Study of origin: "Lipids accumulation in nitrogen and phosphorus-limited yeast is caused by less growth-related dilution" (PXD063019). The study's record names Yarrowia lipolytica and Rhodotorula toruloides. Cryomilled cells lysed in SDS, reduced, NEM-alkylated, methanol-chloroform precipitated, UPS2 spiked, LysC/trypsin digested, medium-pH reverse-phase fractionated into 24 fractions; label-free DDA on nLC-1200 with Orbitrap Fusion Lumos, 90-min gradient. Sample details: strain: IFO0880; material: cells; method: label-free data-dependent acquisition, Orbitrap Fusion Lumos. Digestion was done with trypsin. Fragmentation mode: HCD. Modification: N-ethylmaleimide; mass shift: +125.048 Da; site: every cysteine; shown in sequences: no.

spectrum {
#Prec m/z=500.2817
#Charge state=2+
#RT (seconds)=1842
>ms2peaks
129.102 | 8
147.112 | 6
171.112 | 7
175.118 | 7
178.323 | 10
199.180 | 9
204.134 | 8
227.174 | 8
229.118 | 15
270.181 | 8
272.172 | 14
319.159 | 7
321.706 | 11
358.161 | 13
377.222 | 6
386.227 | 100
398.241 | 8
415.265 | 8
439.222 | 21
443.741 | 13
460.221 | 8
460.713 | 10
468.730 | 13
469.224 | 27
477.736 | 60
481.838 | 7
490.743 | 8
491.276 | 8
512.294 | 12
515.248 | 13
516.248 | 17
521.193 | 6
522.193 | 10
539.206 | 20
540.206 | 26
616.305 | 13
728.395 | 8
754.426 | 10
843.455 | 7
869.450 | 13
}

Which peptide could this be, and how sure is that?
LDEITRPR
How sure: almost certain, 99%

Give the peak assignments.
175.118 is y1; 229.118 is b2; 272.172 is y2; 321.706 is y5++; 358.161 is b3; 377.222 is y6-H2O++; 386.227 is y6++; 443.741 is y7++; 491.276 is parent-H2O++; 512.294 is y4-NH3; 728.395 is b6; 754.426 is y6-NH3; 869.450 is y7-NH3

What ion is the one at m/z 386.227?
The ion y6++ gives the peak at m/z 386.227; it corresponds to the last 6 residues (EITRPR), charge 2+.